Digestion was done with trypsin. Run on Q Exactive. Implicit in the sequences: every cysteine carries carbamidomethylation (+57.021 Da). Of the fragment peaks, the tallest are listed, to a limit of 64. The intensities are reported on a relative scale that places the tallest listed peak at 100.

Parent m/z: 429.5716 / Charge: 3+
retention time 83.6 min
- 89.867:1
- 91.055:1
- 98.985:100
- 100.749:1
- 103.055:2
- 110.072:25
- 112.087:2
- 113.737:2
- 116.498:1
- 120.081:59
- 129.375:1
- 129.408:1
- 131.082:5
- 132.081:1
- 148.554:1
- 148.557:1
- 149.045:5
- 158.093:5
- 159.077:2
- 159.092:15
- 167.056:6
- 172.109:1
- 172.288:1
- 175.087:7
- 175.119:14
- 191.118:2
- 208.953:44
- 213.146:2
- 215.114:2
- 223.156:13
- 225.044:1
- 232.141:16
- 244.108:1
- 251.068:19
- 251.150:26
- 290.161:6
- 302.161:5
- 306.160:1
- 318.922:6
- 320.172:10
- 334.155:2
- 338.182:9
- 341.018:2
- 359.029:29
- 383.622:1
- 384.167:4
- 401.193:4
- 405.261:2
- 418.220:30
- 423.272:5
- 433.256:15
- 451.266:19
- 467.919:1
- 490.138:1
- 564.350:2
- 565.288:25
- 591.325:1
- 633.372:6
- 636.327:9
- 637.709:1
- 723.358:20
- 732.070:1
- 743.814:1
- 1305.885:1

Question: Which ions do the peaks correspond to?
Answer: 175.12 y1, 232.14 y2, 418.22 y3, 565.29 y4, 636.33 y5, 723.36 y6, 251.15 b2, 338.18 b3, 451.27 b4, 564.35 b5, 158.09 y1-NH3, 215.11 y2-NH3, 401.19 y3-NH3, 320.17 b3-H2O, 433.26 b4-H2O, 633.37 b6-H2O, 223.16 a2, 423.27 a4, 131.08 int. SA-CO, 159.08 int. SA, 244.11 int. WG, 306.16 int. FW-CO, 334.16 int. FW, 110.07 H immonium, 112.09 R-NH3 immonium, 120.08 F immonium, 159.09 W immonium

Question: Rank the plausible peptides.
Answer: HISIISAFWGR - 0.99